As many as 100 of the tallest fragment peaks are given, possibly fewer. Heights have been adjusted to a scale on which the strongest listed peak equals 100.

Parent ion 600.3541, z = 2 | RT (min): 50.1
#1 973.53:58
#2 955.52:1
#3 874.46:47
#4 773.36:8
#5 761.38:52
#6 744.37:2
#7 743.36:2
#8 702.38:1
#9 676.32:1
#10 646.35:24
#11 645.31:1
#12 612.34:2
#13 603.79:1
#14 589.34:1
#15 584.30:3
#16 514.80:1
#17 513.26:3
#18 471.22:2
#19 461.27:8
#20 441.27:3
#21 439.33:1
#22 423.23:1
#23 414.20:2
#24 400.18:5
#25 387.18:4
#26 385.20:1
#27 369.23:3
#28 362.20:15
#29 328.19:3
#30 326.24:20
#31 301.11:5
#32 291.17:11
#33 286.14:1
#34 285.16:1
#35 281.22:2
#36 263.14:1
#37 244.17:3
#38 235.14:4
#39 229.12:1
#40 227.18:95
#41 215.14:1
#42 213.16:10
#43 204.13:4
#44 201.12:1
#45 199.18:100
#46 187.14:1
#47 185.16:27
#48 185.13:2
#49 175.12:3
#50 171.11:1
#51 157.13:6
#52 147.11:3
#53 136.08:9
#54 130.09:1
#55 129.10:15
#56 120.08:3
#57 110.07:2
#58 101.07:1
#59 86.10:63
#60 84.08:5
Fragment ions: 147.11: y1 +K, 204.13: y2 +G, 291.17: y3 +S, 362.20: y4 +A, 461.27: y5 +V, 646.35: y7 +GQ, 761.38: y8 +D, 874.46: y9 +I, 973.53: y10 +V, 227.18: b2 +LI, 326.24: b3 +V, 439.33: b4 +I, 129.10: y1-H2O, 130.09: y1-NH3, 743.36: y8-H2O, 955.52: y10-H2O, 199.18: a2, 171.11: internal VA, 185.16: internal IV-CO, 201.12: internal ID-CO, 213.16: internal IV, 229.12: internal ID, 285.16: internal GQV, 286.14: internal IDG, 301.11: internal DGQ, 328.19: internal VID, 400.18: internal DGQV, 414.20: internal IDGQ, 441.27: internal IVID, 84.08: imm(K-NH3), 86.10: imm(L/I), 101.07: imm(Q)
Interpretation: LIVIDGQVASGK [confident, 99%]
Mods: none | Elemental formula: C53H94N14O17 | Monoisotopic mass: 1198.6921 Da | Bond coverage: 9 of 11 | Source protein: NADH dehydrogenase [ubiquinone] 1 alpha subcomplex subunit 10, mitochondrial (100115287, A0A7M6W8E2) | Residues: 81-92

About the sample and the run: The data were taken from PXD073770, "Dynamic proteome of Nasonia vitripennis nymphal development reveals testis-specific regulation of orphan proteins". The biological source of the sample is Nasonia vitripennis. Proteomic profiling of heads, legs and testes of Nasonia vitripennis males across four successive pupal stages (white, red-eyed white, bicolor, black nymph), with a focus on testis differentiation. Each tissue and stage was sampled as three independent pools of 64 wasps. Proteins were cut into peptides with trypsin. Measurements were performed with Q Exactive HF as the instrument.